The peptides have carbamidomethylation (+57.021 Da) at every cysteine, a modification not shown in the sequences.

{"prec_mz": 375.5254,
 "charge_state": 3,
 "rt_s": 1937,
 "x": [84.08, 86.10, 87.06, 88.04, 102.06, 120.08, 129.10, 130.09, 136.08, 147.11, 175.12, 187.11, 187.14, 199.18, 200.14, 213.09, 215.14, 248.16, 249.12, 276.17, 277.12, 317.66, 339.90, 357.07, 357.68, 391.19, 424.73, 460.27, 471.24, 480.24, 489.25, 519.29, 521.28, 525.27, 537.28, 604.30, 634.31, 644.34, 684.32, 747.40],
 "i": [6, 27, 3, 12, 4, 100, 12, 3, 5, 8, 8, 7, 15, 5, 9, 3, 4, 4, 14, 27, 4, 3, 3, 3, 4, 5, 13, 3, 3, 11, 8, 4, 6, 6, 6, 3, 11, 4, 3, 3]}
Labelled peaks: y1+ +R = 175.12, y2+ +T = 276.17, y3+ +D = 391.19, y4+ +K = 519.29, y5+ +D = 634.31, y5++ = 317.66, y6+ +L = 747.40, y7++ +T = 424.73, y8++ +E = 489.25, b2+ +FE = 277.12, y8-H2O++ = 480.24, a2+ = 249.12, internal TL-CO = 187.14, internal TL = 215.14, immonium K-NH3 = 84.08, immonium L/I = 86.10, immonium D = 88.04, immonium E = 102.06, immonium F = 120.08
First choice: FETLDKDTR - confident, 99%
Modified residues: none
Organism: Pristionchus pacificus

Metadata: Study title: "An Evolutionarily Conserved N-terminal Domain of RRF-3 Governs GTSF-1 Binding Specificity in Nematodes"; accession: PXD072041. Species in the dataset: Caenorhabditis briggsae and Pristionchus pacificus. The protein sample was treated with trypsin for digestion. The spectra come from Q Exactive Plus, and fragmentation was by HCD.